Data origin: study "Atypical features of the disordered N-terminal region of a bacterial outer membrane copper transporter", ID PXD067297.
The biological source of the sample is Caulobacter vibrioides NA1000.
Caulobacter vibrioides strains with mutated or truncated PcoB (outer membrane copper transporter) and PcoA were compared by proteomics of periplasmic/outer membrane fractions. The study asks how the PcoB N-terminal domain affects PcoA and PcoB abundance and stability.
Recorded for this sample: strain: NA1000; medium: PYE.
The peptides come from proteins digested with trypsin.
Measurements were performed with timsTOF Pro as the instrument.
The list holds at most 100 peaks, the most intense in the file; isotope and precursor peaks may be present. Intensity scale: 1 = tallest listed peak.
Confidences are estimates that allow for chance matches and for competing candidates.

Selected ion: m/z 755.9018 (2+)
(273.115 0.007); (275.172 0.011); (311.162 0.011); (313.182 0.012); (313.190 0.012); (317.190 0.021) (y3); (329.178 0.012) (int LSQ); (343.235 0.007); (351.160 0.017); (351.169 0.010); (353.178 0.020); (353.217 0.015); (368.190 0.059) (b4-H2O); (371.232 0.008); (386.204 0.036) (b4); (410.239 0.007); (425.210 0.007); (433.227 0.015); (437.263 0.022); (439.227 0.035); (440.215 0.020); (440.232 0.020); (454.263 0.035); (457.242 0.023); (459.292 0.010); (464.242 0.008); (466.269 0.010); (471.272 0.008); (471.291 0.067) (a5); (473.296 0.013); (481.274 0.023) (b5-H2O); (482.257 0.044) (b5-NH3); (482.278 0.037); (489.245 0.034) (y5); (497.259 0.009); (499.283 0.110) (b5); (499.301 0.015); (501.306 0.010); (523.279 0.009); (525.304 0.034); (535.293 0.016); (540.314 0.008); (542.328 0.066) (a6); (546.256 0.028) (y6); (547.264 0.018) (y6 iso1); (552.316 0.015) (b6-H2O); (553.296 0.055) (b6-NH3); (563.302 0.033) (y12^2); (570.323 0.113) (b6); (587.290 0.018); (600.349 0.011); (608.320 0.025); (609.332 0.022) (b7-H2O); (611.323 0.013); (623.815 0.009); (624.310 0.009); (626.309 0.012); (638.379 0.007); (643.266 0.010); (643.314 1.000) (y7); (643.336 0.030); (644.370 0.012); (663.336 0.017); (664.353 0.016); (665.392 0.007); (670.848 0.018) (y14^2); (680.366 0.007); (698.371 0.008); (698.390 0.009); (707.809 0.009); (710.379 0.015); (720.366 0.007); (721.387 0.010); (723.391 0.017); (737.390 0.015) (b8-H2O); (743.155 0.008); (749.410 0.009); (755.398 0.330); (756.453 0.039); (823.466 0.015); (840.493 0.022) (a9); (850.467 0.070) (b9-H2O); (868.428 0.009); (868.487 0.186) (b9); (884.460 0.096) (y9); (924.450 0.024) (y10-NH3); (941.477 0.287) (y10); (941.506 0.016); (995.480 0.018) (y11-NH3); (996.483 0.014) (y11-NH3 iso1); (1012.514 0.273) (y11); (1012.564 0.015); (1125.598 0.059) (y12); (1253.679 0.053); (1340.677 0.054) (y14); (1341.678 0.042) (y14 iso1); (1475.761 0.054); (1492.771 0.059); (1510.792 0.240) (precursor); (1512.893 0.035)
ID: GLSQLAGQIPGGDAAR
Reliability: high, 99%
Mods: none
Theoretical neutral mass: 1509.7900 Da
Cleavages seen: 9 of 15
Measured neutral mass: 1509.789 Da
Cleavage: one end was not made by the enzyme